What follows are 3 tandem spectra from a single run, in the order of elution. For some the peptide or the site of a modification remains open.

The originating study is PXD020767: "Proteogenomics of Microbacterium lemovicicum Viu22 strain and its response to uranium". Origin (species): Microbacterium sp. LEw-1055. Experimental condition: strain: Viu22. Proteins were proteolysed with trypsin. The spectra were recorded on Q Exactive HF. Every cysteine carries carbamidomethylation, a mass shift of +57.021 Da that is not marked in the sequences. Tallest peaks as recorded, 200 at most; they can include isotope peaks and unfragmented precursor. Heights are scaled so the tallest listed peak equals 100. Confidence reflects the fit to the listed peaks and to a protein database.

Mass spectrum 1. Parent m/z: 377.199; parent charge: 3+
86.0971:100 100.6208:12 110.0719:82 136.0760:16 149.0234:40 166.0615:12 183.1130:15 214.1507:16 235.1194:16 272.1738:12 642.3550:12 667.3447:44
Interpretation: LTDLQATDPR (less likely, 35%)
Fragment ions: 86.0971: imm(L/I), 272.1738: y2, 642.3550: b6

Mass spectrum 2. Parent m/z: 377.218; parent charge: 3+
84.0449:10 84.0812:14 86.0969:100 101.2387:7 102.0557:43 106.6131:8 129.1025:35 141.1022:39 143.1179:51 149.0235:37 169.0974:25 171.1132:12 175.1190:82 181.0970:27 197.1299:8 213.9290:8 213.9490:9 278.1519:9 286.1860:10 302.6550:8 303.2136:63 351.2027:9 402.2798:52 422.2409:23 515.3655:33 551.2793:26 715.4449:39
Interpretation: no reliable match

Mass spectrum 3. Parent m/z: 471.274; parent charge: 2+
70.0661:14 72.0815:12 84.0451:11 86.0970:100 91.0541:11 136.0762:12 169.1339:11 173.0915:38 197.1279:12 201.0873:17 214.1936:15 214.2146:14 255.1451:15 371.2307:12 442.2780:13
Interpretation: AEISVAVPR (less likely, 30%)
Fragment ions: 70.0661: imm(P), 72.0815: imm(V), 84.0451: imm(E-H2O), 86.0970: imm(L/I), 169.1339: int. VP-CO, 173.0915: a2, 197.1279: int. VP, 201.0873: b2, 255.1451: y2-NH3, 371.2307: y7++, 442.2780: y4